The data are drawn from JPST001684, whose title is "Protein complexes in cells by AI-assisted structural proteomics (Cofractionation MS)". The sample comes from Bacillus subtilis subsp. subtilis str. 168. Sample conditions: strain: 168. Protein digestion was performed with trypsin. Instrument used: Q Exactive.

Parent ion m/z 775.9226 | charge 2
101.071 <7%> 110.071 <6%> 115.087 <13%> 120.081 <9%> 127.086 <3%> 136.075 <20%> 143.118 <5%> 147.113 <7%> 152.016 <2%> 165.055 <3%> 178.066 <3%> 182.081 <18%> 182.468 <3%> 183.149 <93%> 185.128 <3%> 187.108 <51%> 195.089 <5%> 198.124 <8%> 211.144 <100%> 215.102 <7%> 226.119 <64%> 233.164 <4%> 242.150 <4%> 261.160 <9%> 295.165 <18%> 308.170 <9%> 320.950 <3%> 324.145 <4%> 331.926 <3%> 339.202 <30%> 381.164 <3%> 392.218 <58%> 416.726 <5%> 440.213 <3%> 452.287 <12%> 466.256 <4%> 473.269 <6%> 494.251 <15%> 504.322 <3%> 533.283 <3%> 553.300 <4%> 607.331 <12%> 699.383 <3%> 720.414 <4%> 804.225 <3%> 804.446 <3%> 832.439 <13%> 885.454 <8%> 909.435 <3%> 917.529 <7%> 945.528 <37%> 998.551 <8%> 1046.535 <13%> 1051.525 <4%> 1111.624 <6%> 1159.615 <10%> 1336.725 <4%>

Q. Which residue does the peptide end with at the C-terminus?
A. Y = tyrosine.

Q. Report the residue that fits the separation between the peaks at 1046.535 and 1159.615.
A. A residue mass of 113.084, that of leucine or isoleucine (L/I), matches the observed gap of 113.080.

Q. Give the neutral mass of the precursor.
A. Computed: 1549.831 Da. Method: (m/z − 1.00728) × 2.

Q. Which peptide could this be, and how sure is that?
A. DVPQLIWHGLPLY
Estimated probability: 99%

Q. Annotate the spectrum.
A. 182.081 -> y1, 295.165 -> y2, 392.218 -> y3, 699.383 -> y6, 885.454 -> y7, 998.551 -> y8, 1111.624 -> y9, 1336.725 -> y11, 215.102 -> b2, 440.213 -> b4, 553.300 -> b5, 1046.535 -> b9, 1159.615 -> b10, 187.108 -> a2, 308.170 -> int HGL, 339.202 -> int PQL, 381.164 -> int WHG, 452.287 -> int PQLI, 494.251 -> int IWHG, 101.071 -> imm(Q), 110.071 -> imm(H), 136.075 -> imm(Y)

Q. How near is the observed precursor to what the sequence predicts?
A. The error is +0.9 ppm, given a calculated m/z of 775.9219.

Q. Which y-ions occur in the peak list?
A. y1, y2, y3, y6, y7, y8, y9 and y11.